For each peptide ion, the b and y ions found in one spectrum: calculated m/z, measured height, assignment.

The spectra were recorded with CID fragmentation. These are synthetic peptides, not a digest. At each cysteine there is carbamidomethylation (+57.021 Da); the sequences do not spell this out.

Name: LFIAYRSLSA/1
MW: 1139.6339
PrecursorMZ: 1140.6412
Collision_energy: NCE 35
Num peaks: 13
374.244 16 b3+
377.203 1 y4+
445.281 13 b4+
533.304 9 y5+
608.344 14 b5+
696.367 12 y6+
764.445 100 b6+
767.405 14 y7+
851.477 29 b7+
880.489 11 y8+
964.561 26 b8+
1027.557 8 y9+
1051.594 69 b9+

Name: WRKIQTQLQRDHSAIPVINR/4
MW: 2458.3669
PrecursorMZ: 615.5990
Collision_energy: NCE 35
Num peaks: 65
175.119 1 y1+
236.145 1 b3++
238.147 1 b5+++
251.161 1 y4++
271.829 4 b6+++
289.162 1 y2+
292.687 1 b4++
299.687 31 y5++
314.515 1 b7+++
336.198 1 y9+++
343.188 1 b2+
352.210 8 b8+++
356.229 3 y6++
356.716 3 b5++
374.540 1 y10+++
402.246 13 y3+
407.240 1 b6++
426.574 1 y11+++
435.264 1 y8++
446.930 1 b10+++
469.260 1 y12+++
471.269 3 b7++
471.283 3 b3+
485.272 7 b11+++
501.314 11 y4+
503.793 2 y9++
527.811 3 b8++
530.959 18 b12+++
559.969 47 b13+++
583.324 48 y15+++
583.648 48 b14+++
584.367 77 b4+
591.841 8 b9++
598.367 100 y5+
626.010 1 y16+++
639.357 2 y11++
653.694 4 b16+++
663.704 2 y17+++
669.891 2 b10++
686.717 4 b17+++
703.387 20 y12++
706.403 5 y18+++
711.451 9 y6+
712.425 5 b5+
724.411 3 b18+++
727.405 14 b11++
758.436 1 y19+++
759.929 7 y13++
762.426 2 b19+++
782.488 6 y7+
795.934 11 b12++
813.473 1 b6+
823.958 4 y14++
839.450 3 b13++
869.520 2 y8+
874.969 31 b14++
931.511 66 b15++
938.511 1 y16++
941.532 1 b7+
1006.579 1 y9+
1029.571 1 b17++
1054.616 1 b8+
1059.101 1 y18++
1182.674 1 b9+
1453.802 1 b11+

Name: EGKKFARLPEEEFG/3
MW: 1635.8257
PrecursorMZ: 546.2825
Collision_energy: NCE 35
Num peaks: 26
187.071 1 b2+
223.108 13 y2+
295.668 1 b5++
315.166 1 b3+
331.187 1 b6++
352.150 1 y3+
409.238 1 b7++
443.261 1 b4+
481.193 1 y4+
524.259 1 y9++
578.827 3 b10++
590.330 1 b5+
597.793 1 y10++
610.235 1 y5+
643.349 5 b11++
661.367 1 b6+
661.841 1 y11++
707.870 100 b12++
754.399 1 y13++
781.404 24 b13++
817.468 1 b7+
820.372 1 y7+
930.552 1 b8+
976.473 1 y8+
1047.510 1 y9+
1156.647 1 b10+

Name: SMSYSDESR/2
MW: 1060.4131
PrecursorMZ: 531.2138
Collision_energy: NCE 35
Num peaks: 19
175.119 2 y1+
219.080 21 b2+
253.614 1 y4++
262.151 3 y2+
297.130 1 y5++
306.112 8 b3+
391.194 3 y3+
422.178 8 y7++
469.175 4 b4+
487.698 2 y8++
506.221 6 y4+
556.207 2 b5+
593.253 24 y5+
671.234 1 b6+
756.316 19 y6+
800.277 2 b7+
843.348 100 y7+
887.309 1 b8+
974.388 1 y8+

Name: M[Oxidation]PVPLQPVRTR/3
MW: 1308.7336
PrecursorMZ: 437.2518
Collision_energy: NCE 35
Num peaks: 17
175.119 1 y1+
245.095 13 b2+
276.167 1 y2+
314.698 6 y5++
344.164 29 b3+
378.727 1 y6++
441.217 1 b4+
483.796 100 y8++
517.794 1 b9++
531.336 2 y4+
533.330 32 y9++
554.301 1 b5+
568.318 1 b10++
581.856 31 y10++
628.389 3 y5+
682.359 1 b6+
756.448 1 y6+

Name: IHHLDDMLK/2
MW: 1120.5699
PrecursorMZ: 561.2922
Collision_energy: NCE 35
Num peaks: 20
251.150 39 b2+
253.636 1 y4++
260.197 1 y2+
311.149 1 y5++
366.177 1 b6++
388.209 10 b3+
391.237 8 y3+
436.221 9 y7++
488.239 2 b8++
501.293 2 b4+
504.750 38 y8++
506.264 12 y4+
616.320 8 b5+
621.291 5 y5+
731.347 8 b6+
734.375 23 y6+
862.388 3 b7+
871.434 100 y7+
975.472 9 b8+
1008.493 4 y8+

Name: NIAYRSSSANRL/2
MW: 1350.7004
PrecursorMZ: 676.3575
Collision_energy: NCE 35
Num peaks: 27
228.134 32 b2+
288.203 5 y2+
299.171 28 b3+
324.177 1 y6++
353.188 1 b6++
402.246 5 y3+
445.744 6 y8++
462.235 5 b4+
473.283 11 y4+
527.275 9 y9++
532.760 3 b10++
560.315 19 y5+
562.794 22 y10++
610.810 100 b11++
618.336 37 b5+
619.336 6 y11++
647.347 45 y6+
705.368 7 b6+
734.379 84 y7+
792.400 12 b7+
879.432 11 b8+
890.480 3 y8+
950.469 22 b9+
1053.544 2 y9+
1064.512 33 b10+
1124.581 2 y10+
1220.613 1 b11+

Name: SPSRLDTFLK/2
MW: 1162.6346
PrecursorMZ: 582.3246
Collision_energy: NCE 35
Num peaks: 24
185.092 1 b2+
260.197 14 y2+
271.158 1 b5++
272.124 1 b3+
312.174 1 y5++
328.672 1 b6++
368.716 1 y6++
379.196 2 b7++
407.265 6 y3+
428.225 5 b4+
452.730 6 b8++
490.282 9 y8++
508.313 84 y4+
509.272 26 b9++
538.809 7 y9++
541.309 5 b5+
623.340 3 y5+
656.336 100 b6+
736.424 6 y6+
757.384 14 b7+
892.525 2 y7+
904.452 61 b8+
979.557 2 y8+
1017.536 95 b9+

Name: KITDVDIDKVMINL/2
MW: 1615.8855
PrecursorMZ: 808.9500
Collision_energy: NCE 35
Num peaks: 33
242.186 4 b2+
246.145 9 y2+
343.234 7 b3+
359.229 16 y3+
393.224 2 b7++
458.261 28 b4+
473.276 5 y8++
490.269 10 y4+
514.785 2 b9++
557.329 47 b5+
564.319 15 b10++
580.323 4 y10++
589.338 8 y5+
629.839 33 b11++
672.356 96 b6+
686.381 100 b12++
688.361 6 y12++
717.433 37 y6+
743.403 76 b13++
785.440 71 b7+
832.460 26 y7+
900.467 57 b8+
945.544 35 y8+
1028.562 27 b9+
1060.571 55 y9+
1127.631 49 b10+
1159.639 37 y10+
1258.671 55 b11+
1274.666 9 y11+
1371.755 48 b12+
1375.714 38 y12+
1485.798 1 b13+
1488.798 13 y13+

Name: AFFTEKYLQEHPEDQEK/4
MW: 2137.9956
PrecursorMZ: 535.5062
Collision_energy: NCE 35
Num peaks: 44
219.113 16 b2+
260.124 1 y4++
276.155 1 y2+
366.181 3 b3+
373.172 3 y6++
380.504 1 y9+++
404.214 1 y3+
418.198 1 y10+++
441.701 1 y7++
444.219 1 b7++
465.563 1 b11+++
467.229 1 b4+
472.553 2 y11+++
497.914 1 b12+++
506.223 1 y8++
515.251 2 y12+++
519.241 1 y4+
540.928 1 b13+++
558.265 8 y13+++
564.790 1 b9++
570.252 3 y9++
596.271 1 b5+
626.794 3 y10++
629.311 1 b10++
640.971 100 y15+++
648.284 1 y5+
697.841 1 b11++
708.326 2 y11++
724.366 1 b6+
745.336 1 y6+
746.367 1 b12++
772.373 1 y12++
836.894 1 y13++
868.402 1 b14++
882.395 1 y7+
887.418 1 y14++
887.430 1 b7+
932.431 1 b15++
996.952 1 b16++
1000.514 1 b8+
1011.438 1 y8+
1128.572 1 b9+
1139.496 1 y9+
1257.615 1 b10+

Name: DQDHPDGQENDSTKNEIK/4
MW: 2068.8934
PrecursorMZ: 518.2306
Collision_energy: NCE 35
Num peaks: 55
147.113 1 y1+
195.123 1 y3++
211.131 1 y5+++
244.093 13 b2+
248.593 1 b4++
252.145 1 y4++
260.197 11 y2+
297.119 1 b5++
312.166 1 y8+++
316.192 2 y5++
350.180 1 y9+++
354.633 1 b6++
359.120 2 b3+
366.716 1 y6++
383.144 2 b7++
389.239 1 y3+
393.195 1 y10+++
410.232 8 y7++
435.881 3 y11+++
447.173 4 b8++
454.888 3 y12+++
467.746 5 y8++
496.179 15 b4+
503.282 11 y4+
524.767 5 y9++
525.581 16 y14+++
561.228 2 b15+++
568.716 1 b10++
571.268 6 y15+++
589.288 26 y10++
593.231 2 b5+
604.242 18 b16+++
609.610 100 y16+++
626.229 4 b11++
631.377 1 y5+
652.296 4 y17+++
653.318 4 y11++
669.745 4 b12++
681.828 5 y12++
708.258 1 b6+
720.269 2 b13++
732.425 1 y6+
739.342 3 y13++
765.280 1 b7+
784.316 5 b14++
787.868 14 y14++
819.457 1 y7+
841.338 3 b15++
856.398 1 y15++
893.338 1 b8+
934.484 1 y8+
1022.381 1 b9+
1048.527 1 y9+
1136.424 1 b10+
1439.531 1 b13+

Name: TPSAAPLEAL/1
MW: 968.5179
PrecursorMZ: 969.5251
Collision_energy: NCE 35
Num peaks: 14
286.140 1 b3+
332.182 2 y3+
357.177 1 b4+
428.214 11 b5+
445.266 1 y4+
525.267 2 b6+
542.318 100 y5+
613.356 18 y6+
638.351 11 b7+
684.393 3 y7+
767.393 41 b8+
771.425 4 y8+
838.430 46 b9+
868.477 3 y9+